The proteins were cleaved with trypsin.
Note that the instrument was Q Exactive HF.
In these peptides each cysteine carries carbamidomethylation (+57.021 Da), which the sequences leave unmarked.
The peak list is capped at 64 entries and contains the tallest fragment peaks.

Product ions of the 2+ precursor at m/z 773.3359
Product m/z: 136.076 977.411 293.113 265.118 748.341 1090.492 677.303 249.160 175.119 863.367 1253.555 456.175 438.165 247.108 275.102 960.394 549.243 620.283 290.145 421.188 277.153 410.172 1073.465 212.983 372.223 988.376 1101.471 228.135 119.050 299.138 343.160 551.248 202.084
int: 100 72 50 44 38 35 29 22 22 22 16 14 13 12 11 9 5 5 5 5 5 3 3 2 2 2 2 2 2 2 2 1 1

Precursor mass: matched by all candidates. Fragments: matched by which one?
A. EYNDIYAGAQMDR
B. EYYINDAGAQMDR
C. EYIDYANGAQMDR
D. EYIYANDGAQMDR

Candidate B. b and y ions matched: 9 for A, 13 for B, 8 for C and 9 for D.

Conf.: high, 99%
Assigned peaks:
175.119 → y1
290.145 → y2
421.188 → y3
549.243 → y4
620.283 → y5
677.303 → y6
748.341 → y7
863.367 → y8
977.411 → y9
1090.492 → y10
1253.555 → y11
293.113 → b2
456.175 → b3
960.394 → y9-NH3
1073.465 → y10-NH3
275.102 → b2-H2O
438.165 → b3-H2O
551.248 → b4-H2O
265.118 → a2
228.135 → int(IN)
249.160 → int(YI-CO)
277.153 → int(YI)
343.160 → int(IND)
136.076 → imm Y